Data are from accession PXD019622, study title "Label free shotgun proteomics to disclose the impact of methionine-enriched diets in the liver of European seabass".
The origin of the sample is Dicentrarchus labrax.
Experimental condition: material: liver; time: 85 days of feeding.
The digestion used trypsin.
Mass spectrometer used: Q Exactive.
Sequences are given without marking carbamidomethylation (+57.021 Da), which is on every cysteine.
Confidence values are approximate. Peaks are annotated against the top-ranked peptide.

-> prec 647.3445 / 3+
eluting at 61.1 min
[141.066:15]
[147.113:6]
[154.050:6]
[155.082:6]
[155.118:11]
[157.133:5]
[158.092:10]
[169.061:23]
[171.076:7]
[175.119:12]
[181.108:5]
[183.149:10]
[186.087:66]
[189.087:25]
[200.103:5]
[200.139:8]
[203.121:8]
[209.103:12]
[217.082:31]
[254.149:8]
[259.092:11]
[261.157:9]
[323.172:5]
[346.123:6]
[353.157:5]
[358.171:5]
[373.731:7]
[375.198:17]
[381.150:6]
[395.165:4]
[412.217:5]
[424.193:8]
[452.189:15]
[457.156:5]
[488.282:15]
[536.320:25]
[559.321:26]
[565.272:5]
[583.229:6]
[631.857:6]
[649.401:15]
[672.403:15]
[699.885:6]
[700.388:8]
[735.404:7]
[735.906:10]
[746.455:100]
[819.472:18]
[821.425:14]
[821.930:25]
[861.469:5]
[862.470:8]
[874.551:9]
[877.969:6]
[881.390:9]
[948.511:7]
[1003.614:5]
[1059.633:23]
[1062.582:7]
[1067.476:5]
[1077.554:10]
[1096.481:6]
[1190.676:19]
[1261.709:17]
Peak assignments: 158.092: a2; 169.061: b2-NH3; 175.119: y1; 181.108: int(AH-CO); 186.087: b2; 209.103: int(AH); 261.157: int(FL); 373.731: y6^2; 381.150: int(GDAH); 395.165: int(DAHA); 536.320: y4; 649.401: y5; 699.885: y12^2; 700.388: y12^2 isotope; 735.404: y13^2; 735.906: y13^2 isotope; 746.455: y6; 821.425: y15^2; 821.930: y15^2 isotope; 874.551: y7; 877.969: y16^2; 881.390: b9; 1059.633: y9; 1190.676: y10; 1261.709: y11
Proposed sequence: ANIGDAHAMGQKPITFLR, almost certain
Mods: none
Chemical formula: C85H138N26O24S
Calculated mass: 1939.0098 Da
Cleavages seen: 12 of 17
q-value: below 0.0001
Observed mass: 1939.012 Da
Residues whose order the peaks leave open: A1-N2, G4-D5, G10-Q11, T15-L17